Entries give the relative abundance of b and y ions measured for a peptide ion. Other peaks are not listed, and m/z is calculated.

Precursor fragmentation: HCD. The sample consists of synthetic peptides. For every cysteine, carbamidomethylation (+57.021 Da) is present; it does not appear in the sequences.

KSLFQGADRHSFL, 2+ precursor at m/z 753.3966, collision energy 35
132.102	40	y1
216.134	150	b2
279.170	60	y2
329.218	160	b3
476.287	90	b4
502.270	30	b9++
503.261	160	y4
515.757	30	y9++
570.799	80	b10++
589.291	90	y10++
604.345	70	b5
614.315	160	b11++
645.833	70	y11++
659.362	480	y5
687.849	160	b12++
689.349	80	y12++
774.389	120	y6
845.426	130	y7
847.431	80	b8
902.448	999	y8
1003.532	70	b9
1030.506	559	y9
1140.591	20	b10
1177.575	669	y10
1290.659	200	y11
1377.691	270	y12

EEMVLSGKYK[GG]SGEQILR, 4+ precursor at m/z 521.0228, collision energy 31
175.119	100	y1
259.092	60	b2
288.203	140	y2
390.133	20	b3
401.287	170	y3
489.201	20	b4
493.935	110	y12+++
522.793	20	y8++
529.346	150	y4
531.630	170	y13+++
564.653	10	y14+++
604.325	50	y9++
651.347	20	y16+++
658.388	40	y5
668.373	60	y10++
696.883	290	y11++
715.410	110	y6
740.399	999	y12++
796.941	500	y13++
802.442	160	y7
846.476	60	y14++
1044.580	40	y8
1207.643	40	y9

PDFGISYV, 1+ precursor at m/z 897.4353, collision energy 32
213.087	579	b2
281.150	90	y2
360.155	330	b3
368.182	40	y3
417.177	999	b4
530.261	240	b5
617.293	150	b6
780.356	50	b7